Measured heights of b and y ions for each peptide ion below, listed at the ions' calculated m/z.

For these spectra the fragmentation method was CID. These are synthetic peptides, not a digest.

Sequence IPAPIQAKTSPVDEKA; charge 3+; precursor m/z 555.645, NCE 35
	(174.100 5) y3++
	(211.144 571) b2
	(218.150 147) y2
	(282.181 483) b3
	(329.674 1166) y6++
	(347.193 2160) y3
	(373.190 142) y7++
	(379.234 144) b4
	(410.258 165) b8++
	(423.714 71) y8++
	(460.782 192) b9++
	(462.219 1898) y4
	(487.761 277) y9++
	(492.318 173) b5
	(504.298 199) b10++
	(523.280 146) y10++
	(561.288 48) y5
	(587.309 268) y11++
	(602.358 350) b12++
	(620.377 279) b6
	(643.851 94) y12++
	(658.341 1027) y6
	(659.872 3978) b13++
	(691.414 408) b7
	(692.378 10000) y13++
	(724.393 1150) b14++
	(727.896 5812) y14++
	(745.373 421) y7
	(776.422 9543) y15++
	(788.441 487) b15++
	(819.509 380) b8
	(846.420 620) y8
	(920.556 77) b9
	(974.515 102) y9
	(1007.588 69) b10
	(1045.552 70) y10
	(1104.641 6) b11
	(1173.611 30) y11
	(1203.710 5) b12
	(1286.695 7) y12
	(1318.737 3) b13

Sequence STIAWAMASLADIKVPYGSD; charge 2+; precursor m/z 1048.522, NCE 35
	(302.171 15) b3
	(373.208 38) b4
	(441.162 251) y4
	(532.767 55) y10++
	(538.214 9771) y5
	(559.287 194) b5
	(589.309 177) y11++
	(630.325 215) b6
	(637.283 2332) y6
	(668.343 96) y13++
	(730.384 204) b14++
	(761.365 202) b7
	(765.378 7183) y7
	(769.382 125) y15++
	(828.445 374) b16++
	(832.402 314) b8
	(862.422 293) y16++
	(878.462 1560) y8
	(897.940 143) y17++
	(909.977 351) b17++
	(919.434 515) b9
	(938.487 610) b18++
	(954.482 288) y18++
	(982.003 499) b19++
	(993.489 3130) y9
	(1005.006 662) y19++
	(1032.518 801) b10
	(1064.526 1548) y10
	(1103.555 886) b11
	(1177.610 707) y11
	(1218.582 1239) b12
	(1264.642 869) y12
	(1331.666 2922) b13
	(1335.679 428) y13
	(1459.761 772) b14
	(1466.720 310) y14
	(1537.757 217) y15
	(1558.830 10000) b15
	(1655.883 67) b16
	(1723.836 56) y16
	(1794.873 23) y17
	(1818.946 42) b17
	(1875.967 10) b18

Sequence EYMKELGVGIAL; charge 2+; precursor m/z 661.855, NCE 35
	(203.139 2673) y2
	(293.113 453) b2
	(316.223 359) y3
	(373.245 4570) y4
	(424.154 327) b3
	(472.313 1619) y5
	(475.736 327) b8++
	(504.247 809) b9++
	(515.802 473) y10++
	(529.334 5356) y6
	(552.249 5303) b4
	(560.789 4019) b10++
	(596.308 10000) b11++
	(597.334 586) y11++
	(642.419 1309) y7
	(681.291 449) b5
	(771.461 663) y8
	(794.375 4297) b6
	(851.397 1112) b7
	(899.556 1014) y9
	(950.465 7388) b8
	(1007.487 1133) b9
	(1030.597 1220) y10
	(1120.571 4763) b10
	(1191.608 594) b11

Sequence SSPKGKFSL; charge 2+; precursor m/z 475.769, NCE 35
	(175.071 253) b2
	(200.613 2) b4++
	(219.134 436) y2
	(229.124 5) b5++
	(272.124 10) b3
	(276.163 2) y5++
	(293.171 4) b6++
	(340.211 159) y6++
	(366.202 262) y3
	(388.737 10000) y7++
	(400.219 21) b4
	(410.222 330) b8++
	(432.253 498) y8++
	(457.241 128) b5
	(494.297 45) y4
	(551.319 1644) y5
	(585.336 202) b6
	(679.414 403) y6
	(732.404 209) b7
	(776.466 1089) y7
	(819.436 50) b8
	(863.499 6) y8

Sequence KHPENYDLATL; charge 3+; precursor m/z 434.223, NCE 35
	(132.102 381) y1
	(182.111 5) b3++
	(233.150 682) y2
	(246.632 167) b4++
	(266.161 261) b2
	(303.653 119) b5++
	(304.187 67) y3
	(385.185 168) b6++
	(417.271 1349) y4
	(442.698 279) b7++
	(492.257 69) b4
	(499.241 321) b8++
	(532.298 9) y5
	(534.759 2321) b9++
	(585.283 10000) b10++
	(606.299 48) b5
	(695.361 5) y6
	(769.363 5) b6
	(884.390 11) b7
	(938.447 1) y8
	(997.474 5) b8
	(1068.511 8) b9

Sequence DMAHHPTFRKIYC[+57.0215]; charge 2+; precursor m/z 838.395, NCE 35
	(247.075 74) b2
	(318.112 26) b3
	(342.112 219) y2
	(345.145 56) b6++
	(455.171 1399) b4
	(455.196 1399) y3
	(469.203 25) b8++
	(494.258 60) y7++
	(542.784 122) y8++
	(547.253 424) b9++
	(583.291 211) y4
	(592.230 2469) b5
	(611.301 1614) b10++
	(611.313 1614) y9++
	(667.843 1431) b11++
	(679.843 1177) y10++
	(689.282 317) b6
	(715.362 1151) y11++
	(739.392 681) y5
	(749.375 3389) b12++
	(780.882 3816) y12++
	(790.330 338) b7
	(886.460 270) y6
	(937.398 265) b8
	(987.508 422) y7
	(1084.561 10000) y8
	(1093.500 304) b9
	(1221.595 2871) b10
	(1221.620 2871) y9
	(1334.679 345) b11
	(1358.679 81) y10
	(1429.716 18) y11
	(1497.742 22) b12
	(1560.756 8) y12

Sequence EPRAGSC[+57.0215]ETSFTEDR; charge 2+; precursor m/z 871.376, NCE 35
	(290.146 119) y2
	(379.666 4) b7++
	(383.204 11) b3
	(419.188 16) y3
	(428.196 1) y7++
	(444.187 5) b8++
	(454.241 5) b4
	(492.717 1) y8++
	(511.262 12) b5
	(520.236 32) y4
	(538.227 7) b10++
	(598.294 9) b6
	(611.761 8) b11++
	(616.248 5) y10++
	(644.759 15) y11++
	(662.285 5) b12++
	(667.305 42) y5
	(680.278 11) y12++
	(754.337 54) y6
	(758.325 399) b7
	(758.328 399) y13++
	(806.855 10000) y14++
	(855.384 184) y7
	(887.368 40) b8
	(984.427 23) y8
	(988.415 10) b9
	(1075.447 9) b10
	(1144.458 24) y9
	(1222.516 26) b11
	(1231.490 18) y10
	(1288.511 48) y11
	(1323.563 126) b12
	(1359.548 100) y12
	(1452.606 115) b13
	(1567.633 200) b14
	(1612.702 2) y14

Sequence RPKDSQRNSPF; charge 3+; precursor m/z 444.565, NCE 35
	(166.086 132) y1
	(249.145 657) b4++
	(254.161 1370) b2
	(263.139 4951) y2
	(292.661 276) b5++
	(310.661 28) y5++
	(350.171 518) y3
	(374.690 5703) y6++
	(382.256 542) b3
	(418.206 822) y7++
	(434.741 1295) b7++
	(464.214 25) y4
	(491.762 1726) b8++
	(497.283 1573) b4
	(535.279 10000) b9++
	(539.767 852) y9++
	(584.315 745) b5
	(588.294 494) y10++
	(620.315 617) y5
	(712.374 33) b6
	(748.374 213) y6
	(835.406 324) y7
	(868.475 9) b7
	(950.433 97) y8
	(1078.528 5) y9
	(1175.580 2) y10

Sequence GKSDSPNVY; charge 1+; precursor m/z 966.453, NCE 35
	(273.156 43) b3
	(281.150 57) y2
	(388.183 280) b4
	(395.193 67) y3
	(475.215 1148) b5
	(492.245 2169) y4
	(572.267 319) b6
	(579.277 1016) y5
	(686.310 776) b7
	(694.304 72) y6
	(781.336 321) y7
	(785.379 10000) b8
	(909.431 83) y8

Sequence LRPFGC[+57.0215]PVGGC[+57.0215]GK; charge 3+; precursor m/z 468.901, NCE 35
	(135.600 2) b2++
	(147.113 26) y1
	(184.126 15) b3++
	(204.134 51) y2
	(211.097 41) y4++
	(239.608 50) y5++
	(257.660 18) b4++
	(270.192 450) b2
	(286.171 66) b5++
	(289.142 8) y6++
	(337.668 9980) y7++
	(364.165 67) y3
	(366.187 10000) b6++
	(367.245 733) b3
	(414.713 1099) b7++
	(417.683 271) y8++
	(421.186 677) y4
	(446.194 88) y9++
	(464.247 121) b8++
	(478.208 5518) y5
	(492.758 745) b9++
	(514.314 169) b4
	(521.269 38) b10++
	(568.255 825) y11++
	(571.335 266) b5
	(577.276 670) y6
	(601.284 208) b11++
	(629.795 107) b12++
	(674.329 4985) y7
	(731.366 4771) b6
	(828.419 13) b7
	(834.360 12) y8
	(891.381 16) y9
	(927.487 19) b8

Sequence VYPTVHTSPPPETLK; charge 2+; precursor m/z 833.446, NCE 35
	(260.197 21) y2
	(263.139 44) b2
	(360.192 47) b3
	(361.245 229) y3
	(391.226 20) y7++
	(443.227 193) b8++
	(461.239 126) b4
	(485.266 24) y9++
	(490.287 69) y4
	(540.280 20) b10++
	(553.796 436) y10++
	(560.308 398) b5
	(587.340 236) y5
	(603.330 191) y11++
	(653.327 219) b12++
	(684.393 771) y6
	(697.367 746) b6
	(702.380 10000) y13++
	(760.393 143) b14++
	(781.445 3516) y7
	(783.912 599) y14++
	(798.414 966) b7
	(868.477 1814) y8
	(885.446 1317) b8
	(969.525 1654) y9
	(982.499 189) b9
	(1079.552 72) b10
	(1106.584 2522) y10
	(1176.605 55) b11
	(1205.652 367) y11
	(1305.647 276) b12
	(1306.700 221) y12
	(1403.753 408) y13
	(1406.695 86) b13
	(1519.779 174) b14

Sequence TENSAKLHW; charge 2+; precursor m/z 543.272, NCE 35
	(205.097 2175) y1
	(231.098 3933) b2
	(292.171 116) y4++
	(316.156 47) b6++
	(342.156 1967) y2
	(345.140 539) b3
	(371.206 477) y6++
	(372.698 128) b7++
	(428.227 10000) y7++
	(432.173 1509) b4
	(441.227 6646) b8++
	(455.240 1437) y3
	(492.749 1219) y8++
	(503.210 1436) b5
	(583.335 1671) y4
	(631.305 479) b6
	(654.372 2539) y5
	(741.404 2737) y6
	(744.389 1908) b7
	(855.447 6562) y7
	(881.448 5703) b8
	(984.490 64) y8